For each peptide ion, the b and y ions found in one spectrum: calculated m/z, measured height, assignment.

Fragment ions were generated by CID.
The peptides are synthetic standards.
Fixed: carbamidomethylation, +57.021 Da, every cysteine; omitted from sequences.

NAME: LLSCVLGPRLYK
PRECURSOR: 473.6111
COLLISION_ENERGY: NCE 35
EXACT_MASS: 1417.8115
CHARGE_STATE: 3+
# mass/charge	RA	label
147.1128	1	y1
212.1337	1	y3++
227.1754	7	b2
290.1843	1	y4++
310.1761	1	y2
314.2074	1	b3
338.7107	1	y5++
367.2214	2	y6++
423.7634	1	y7++
473.2976	1	y8++
474.2381	1	b4
553.3130	3	y9++
555.3286	1	b10++
573.3065	1	b5
579.3613	1	y4
596.8290	100	y10++
636.8603	1	b11++
653.3710	8	y11++
676.4141	1	y5
686.3906	1	b6
733.4355	1	y6
743.4120	1	b7
840.4648	1	b8
846.5196	1	y7
945.5880	1	y8

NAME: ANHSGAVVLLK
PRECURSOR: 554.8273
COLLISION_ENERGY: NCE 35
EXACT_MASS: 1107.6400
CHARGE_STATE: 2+
# mass/charge	RA	label
186.0873	1	b2
234.1035	1	b5++
260.1969	5	y2
319.1562	1	b7++
321.7311	1	y6++
323.1462	11	b3
350.2418	1	y7++
368.6905	1	b8++
373.2809	6	y3
410.1783	8	b4
425.2325	3	b9++
462.2873	100	y9++
467.1997	1	b5
472.3493	5	y4
481.7745	1	b10++
519.3087	12	y10++
538.2368	52	b6
571.4178	3	y5
637.3052	4	b7
642.4549	2	y6
699.4763	26	y7
736.3737	7	b8
786.5084	43	y8
849.4577	9	b9
923.5673	9	y9
962.5418	9	b10

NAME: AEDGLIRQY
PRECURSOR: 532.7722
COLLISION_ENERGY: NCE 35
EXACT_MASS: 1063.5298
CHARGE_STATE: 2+
# mass/charge	RA	label
182.0812	11	y1
201.0870	20	b2
310.1397	13	y2
316.1139	14	b3
346.7081	1	y5++
373.1354	4	b4
375.2189	1	y6++
378.2060	1	b7++
432.7323	16	y7++
442.2352	30	b8++
466.2408	100	y3
486.2195	43	b5
497.2536	5	y8++
579.3250	88	y4
599.3035	38	b6
692.4090	10	y5
749.4304	21	y6
755.4046	36	b7
864.4574	61	y7
883.4632	30	b8
993.5000	1	y8

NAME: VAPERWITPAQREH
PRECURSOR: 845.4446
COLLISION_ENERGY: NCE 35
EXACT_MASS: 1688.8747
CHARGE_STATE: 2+
# mass/charge	RA	label
268.1656	1	b3
285.1194	1	y2
397.2082	10	b4
441.2205	2	y3
476.2540	3	y8++
477.2638	2	b8++
553.3093	15	b5
561.3087	9	b10++
569.2791	5	y4
569.2936	5	y9++
625.3380	4	b11++
640.3162	2	y5
647.3442	30	y10++
703.3886	45	b12++
737.3689	32	y6
739.3886	12	b6
760.3918	20	y12++
767.9099	100	b13++
838.4166	5	y7
852.4727	8	b7
951.5007	11	y8
953.5203	16	b8
1050.5731	1	b9
1121.6102	6	b10
1137.5800	20	y9
1249.6688	6	b11
1293.6810	1	y10
1405.7699	1	b12
1422.7236	1	y11
1519.7765	2	y12
1534.8125	1	b13

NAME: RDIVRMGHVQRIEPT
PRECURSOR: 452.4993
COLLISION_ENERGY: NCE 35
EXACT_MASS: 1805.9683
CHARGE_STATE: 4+
# mass/charge	RA	label
214.1345	1	b5+++
217.1183	7	y2
257.8147	1	b6+++
272.1353	3	b2
276.8218	1	b7+++
308.1767	1	y5++
320.6981	1	b5++
322.5081	3	b8+++
327.1822	1	y8+++
346.1609	1	y3
346.1893	1	y9+++
355.5309	1	b9+++
372.2060	1	y6++
385.2194	1	b3
386.2184	1	b6++
389.8695	1	y10+++
414.7291	2	b7++
421.7402	3	y7++
459.2449	1	y4
474.9260	1	y12+++
483.2585	25	b8++
484.2878	10	b4
487.9455	1	b12+++
490.2696	1	y8++
518.7803	1	y9++
530.9597	100	b13+++
532.7927	3	b9++
550.9630	1	y14+++
563.3106	6	b14+++
584.3006	1	y10++
596.8220	1	b10++
615.3461	2	y5
662.3511	1	y11++
674.8726	1	b11++
711.8854	1	y12++
731.4146	1	b12++
743.4046	3	y6
768.4274	1	y13++
825.9409	1	y14++
828.4509	1	b7
842.4730	1	y7
844.4623	1	b14++